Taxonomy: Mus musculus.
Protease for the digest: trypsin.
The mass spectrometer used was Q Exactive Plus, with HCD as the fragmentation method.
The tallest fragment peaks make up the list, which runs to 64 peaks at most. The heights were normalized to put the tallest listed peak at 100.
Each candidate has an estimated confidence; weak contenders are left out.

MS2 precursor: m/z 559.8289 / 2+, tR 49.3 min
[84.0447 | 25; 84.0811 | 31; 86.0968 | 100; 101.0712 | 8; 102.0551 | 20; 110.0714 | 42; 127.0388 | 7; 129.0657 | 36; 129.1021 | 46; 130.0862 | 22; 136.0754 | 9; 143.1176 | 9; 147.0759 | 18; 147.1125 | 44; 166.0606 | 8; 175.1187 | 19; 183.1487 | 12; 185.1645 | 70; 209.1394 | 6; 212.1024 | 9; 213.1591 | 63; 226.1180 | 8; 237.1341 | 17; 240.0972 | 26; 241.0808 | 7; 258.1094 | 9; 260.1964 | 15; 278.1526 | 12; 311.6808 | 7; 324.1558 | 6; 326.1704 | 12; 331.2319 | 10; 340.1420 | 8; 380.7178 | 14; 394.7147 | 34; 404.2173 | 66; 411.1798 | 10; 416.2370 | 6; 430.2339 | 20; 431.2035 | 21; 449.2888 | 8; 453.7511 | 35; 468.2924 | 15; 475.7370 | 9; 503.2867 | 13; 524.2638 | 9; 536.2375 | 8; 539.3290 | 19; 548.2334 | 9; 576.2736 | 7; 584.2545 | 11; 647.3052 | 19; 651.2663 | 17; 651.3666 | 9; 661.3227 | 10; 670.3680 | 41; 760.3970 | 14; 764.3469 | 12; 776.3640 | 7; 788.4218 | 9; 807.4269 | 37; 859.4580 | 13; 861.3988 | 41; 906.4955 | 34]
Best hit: IVVHMAHALK 99%
Modified residues: none | Calculated monoisotopic mass: 1117.6430 Da | Precursor mass error: +0.2 ppm | Bond coverage: 9 of 9 | Protein: Acetyl-CoA acetyltransferase, mitochondrial (Acat1, Q8QZT1) | Protein's organism: Mus musculus
Peak assignments:
y1: 147.1125
y2: 260.1964
y3: 331.2319
y4: 468.2924
y5: 539.3290
y6: 670.3680
y7: 807.4269
y7++: 404.2173
y8: 906.4955
y8++: 453.7511
y9++: 503.2867
b2: 213.1591
b4: 449.2888
b6: 651.3666
b7: 788.4218
b7++: 394.7147
b8: 859.4580
b8++: 430.2339
y1-H2O: 129.1021
y1-NH3: 130.0862
a2: 185.1645
VH-CO internal: 209.1394
VH internal: 237.1341
HMA internal: 340.1420
MAHA internal: 411.1798
imm(K-NH3): 84.0811
imm(L/I): 86.0968
imm(H): 110.0714